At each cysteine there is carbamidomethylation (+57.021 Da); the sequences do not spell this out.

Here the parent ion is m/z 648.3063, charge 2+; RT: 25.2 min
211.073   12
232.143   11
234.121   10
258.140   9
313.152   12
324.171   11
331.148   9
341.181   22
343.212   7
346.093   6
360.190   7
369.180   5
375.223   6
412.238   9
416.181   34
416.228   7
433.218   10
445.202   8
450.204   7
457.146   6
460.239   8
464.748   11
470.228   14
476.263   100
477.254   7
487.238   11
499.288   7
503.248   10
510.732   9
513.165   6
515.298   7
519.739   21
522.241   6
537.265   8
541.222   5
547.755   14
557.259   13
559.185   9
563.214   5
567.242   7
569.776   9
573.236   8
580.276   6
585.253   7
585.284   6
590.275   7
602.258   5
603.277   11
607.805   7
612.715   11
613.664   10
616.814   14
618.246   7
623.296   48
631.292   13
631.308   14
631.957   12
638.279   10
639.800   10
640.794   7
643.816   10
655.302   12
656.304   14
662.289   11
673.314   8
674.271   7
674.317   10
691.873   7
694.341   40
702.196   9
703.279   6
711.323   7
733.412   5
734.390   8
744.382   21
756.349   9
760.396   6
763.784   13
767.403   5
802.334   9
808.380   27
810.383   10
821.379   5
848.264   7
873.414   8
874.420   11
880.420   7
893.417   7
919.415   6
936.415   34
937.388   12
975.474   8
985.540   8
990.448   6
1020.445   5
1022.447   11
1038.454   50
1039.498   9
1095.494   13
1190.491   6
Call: TGVTENAM[Oxidation]PFGR, 0.99
Modified residues: oxidation on M8; Monoisotopic mass: 1294.5976 Da; Error: +0.4 ppm; Measured neutral mass: 1294.598 Da; Order not fixed by the main ion series: T1-V3, T4-E5, P9-F10, G11-R12
Fragment ions:
232.143 y_2
476.263 y_4
623.296 y_5
694.341 y_6
808.380 y_7
1038.454 y_9
519.739 y_9^2+
258.140 b_3
673.314 b_7
744.382 y_7-64
919.415 y_8-18
1020.445 y_9-18
510.732 y_9-18^2+
341.181 b_4-18
470.228 b_5-18
585.253 b_6-17
655.302 b_7-18
802.334 b_8-18
639.800 p-17^2+
416.181 internal TENA

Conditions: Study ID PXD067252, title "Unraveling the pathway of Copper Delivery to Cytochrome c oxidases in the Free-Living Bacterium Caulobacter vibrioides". The sample is from Caulobacter vibrioides NA1000. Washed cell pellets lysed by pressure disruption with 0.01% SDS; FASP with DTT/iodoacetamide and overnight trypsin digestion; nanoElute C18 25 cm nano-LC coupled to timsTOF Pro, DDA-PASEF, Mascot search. The digest was prepared with trypsin. Instrument: timsTOF Pro.